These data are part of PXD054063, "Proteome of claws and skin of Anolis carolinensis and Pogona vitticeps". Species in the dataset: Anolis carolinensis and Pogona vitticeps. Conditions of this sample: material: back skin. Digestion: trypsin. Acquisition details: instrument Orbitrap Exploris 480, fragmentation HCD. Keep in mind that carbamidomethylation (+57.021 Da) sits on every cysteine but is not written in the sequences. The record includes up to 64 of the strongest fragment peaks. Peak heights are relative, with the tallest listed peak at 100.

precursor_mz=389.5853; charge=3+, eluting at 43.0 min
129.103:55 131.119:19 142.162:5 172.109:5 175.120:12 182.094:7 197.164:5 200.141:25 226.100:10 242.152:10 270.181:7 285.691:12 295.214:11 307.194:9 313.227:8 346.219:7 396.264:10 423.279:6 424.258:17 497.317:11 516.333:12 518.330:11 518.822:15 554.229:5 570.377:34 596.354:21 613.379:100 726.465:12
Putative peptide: IQAKIPGIK[Carbamyl]R 45%; IQAKIPGLK[Carbamyl]R 45%
The sequence fits with Ile and with Leu.
Precursor neutral mass: 1165.734 Da
Marked peaks (top candidate):
m/z 175.120: y1
m/z 200.141: int. AK
m/z 242.152: b2
m/z 307.194: y5++
m/z 313.227: int. AKI
m/z 346.219: y2
m/z 396.264: int. KIPG
m/z 423.279: b4-H2O
m/z 424.258: b4-NH3
m/z 516.333: y4
m/z 518.822: y9-NH3++
m/z 596.354: y5-NH3
m/z 613.379: y5
m/z 726.465: y6